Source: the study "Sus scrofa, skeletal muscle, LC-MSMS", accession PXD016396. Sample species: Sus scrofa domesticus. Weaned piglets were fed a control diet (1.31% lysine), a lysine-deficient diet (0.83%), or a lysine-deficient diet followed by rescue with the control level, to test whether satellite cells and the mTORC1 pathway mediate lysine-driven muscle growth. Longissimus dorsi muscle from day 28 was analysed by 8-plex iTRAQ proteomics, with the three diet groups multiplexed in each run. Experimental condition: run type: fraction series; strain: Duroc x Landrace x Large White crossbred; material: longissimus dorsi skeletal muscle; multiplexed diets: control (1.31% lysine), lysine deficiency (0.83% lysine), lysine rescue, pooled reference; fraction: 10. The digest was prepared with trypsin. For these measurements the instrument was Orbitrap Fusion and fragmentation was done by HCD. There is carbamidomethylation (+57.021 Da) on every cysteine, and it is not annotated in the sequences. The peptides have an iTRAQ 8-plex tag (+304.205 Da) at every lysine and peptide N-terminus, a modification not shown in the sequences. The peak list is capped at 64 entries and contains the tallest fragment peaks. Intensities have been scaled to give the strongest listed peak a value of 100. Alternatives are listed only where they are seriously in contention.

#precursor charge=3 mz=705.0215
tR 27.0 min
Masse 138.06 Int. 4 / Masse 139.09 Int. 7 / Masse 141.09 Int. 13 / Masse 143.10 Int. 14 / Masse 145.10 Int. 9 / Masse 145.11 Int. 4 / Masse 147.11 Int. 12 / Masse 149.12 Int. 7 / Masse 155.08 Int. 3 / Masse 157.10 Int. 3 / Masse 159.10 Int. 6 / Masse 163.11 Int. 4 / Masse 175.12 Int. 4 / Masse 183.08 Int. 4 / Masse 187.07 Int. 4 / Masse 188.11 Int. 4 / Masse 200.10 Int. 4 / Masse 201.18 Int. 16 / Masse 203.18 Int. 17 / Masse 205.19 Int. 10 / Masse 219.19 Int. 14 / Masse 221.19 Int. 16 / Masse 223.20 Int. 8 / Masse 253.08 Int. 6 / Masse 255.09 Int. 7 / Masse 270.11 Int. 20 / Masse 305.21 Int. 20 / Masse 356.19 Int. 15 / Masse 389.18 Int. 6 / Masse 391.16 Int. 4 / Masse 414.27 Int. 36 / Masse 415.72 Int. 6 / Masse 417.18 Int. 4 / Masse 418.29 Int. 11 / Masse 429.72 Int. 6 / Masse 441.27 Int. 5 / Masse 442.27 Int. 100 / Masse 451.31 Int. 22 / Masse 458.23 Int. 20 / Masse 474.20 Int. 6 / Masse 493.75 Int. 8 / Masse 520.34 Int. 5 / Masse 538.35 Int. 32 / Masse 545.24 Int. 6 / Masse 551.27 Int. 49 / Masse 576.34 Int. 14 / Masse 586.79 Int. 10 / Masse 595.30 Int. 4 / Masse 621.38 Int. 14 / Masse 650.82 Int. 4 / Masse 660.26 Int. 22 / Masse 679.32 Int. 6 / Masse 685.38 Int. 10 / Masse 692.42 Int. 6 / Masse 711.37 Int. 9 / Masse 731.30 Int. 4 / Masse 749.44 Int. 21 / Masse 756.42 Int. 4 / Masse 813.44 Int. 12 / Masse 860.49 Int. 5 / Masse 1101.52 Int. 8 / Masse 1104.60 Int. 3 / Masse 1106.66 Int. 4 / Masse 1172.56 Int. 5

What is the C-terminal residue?
It is lysine (K).

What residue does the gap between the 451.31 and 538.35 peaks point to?
Between the peaks lies a gap of 87.04, matching serine (S), for which the residue mass is 87.03.

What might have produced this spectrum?
HPGDFGADAQGAM[Oxidation]SK
P(correct): 0.99

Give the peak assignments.
* 155.08 = internal PG
* 187.07 = internal AD
* 200.10 = internal AQ
* 270.11 = internal PGD
* 356.19 = b4++
* 391.16 = internal DFGA
* 414.27 = a1+
* 417.18 = internal PGDF
* 429.72 = b5++
* 442.27 = b1+
* 451.31 = y1+
* 458.23 = b6++
* 474.20 = internal PGDFG
* 493.75 = b7++
* 520.34 = y2-H2O+
* 538.35 = y2+
* 551.27 = b8++
* 586.79 = b9++
* 621.38 = y3-CH4SO+
* 650.82 = b10++
* 679.32 = b11++
* 685.38 = y3+
* 692.42 = y4-CH4SO+
* 711.37 = b4+
* 749.44 = y5-CH4SO+
* 756.42 = y4+
* 813.44 = y5+
* 1101.52 = b8+
* 1172.56 = b9+